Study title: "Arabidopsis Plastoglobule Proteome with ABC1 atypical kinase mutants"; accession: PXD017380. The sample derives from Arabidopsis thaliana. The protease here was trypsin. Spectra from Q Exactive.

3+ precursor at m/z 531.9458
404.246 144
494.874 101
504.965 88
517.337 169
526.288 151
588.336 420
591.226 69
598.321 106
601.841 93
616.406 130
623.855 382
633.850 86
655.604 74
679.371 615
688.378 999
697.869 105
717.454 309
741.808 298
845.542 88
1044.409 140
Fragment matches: 404.246 y4 | 517.337 y5 | 616.406 y6 | 717.454 y7 | 845.542 y8 | 588.336 y11(2+) | 623.855 y12(2+) | 688.378 y13(2+) | 679.371 y13-H2O(2+)
Likeliest peptide: SMEASENKTVLGSLK
Probability correct: 0.99
Modified residues: none
Monoisotopic mass: 1592.8080 Da
Cleavages seen: 8 of 14
Observed mass: 1592.816 Da
Order not fixed by the main ion series: S1-M2, S5-N7, G12-K15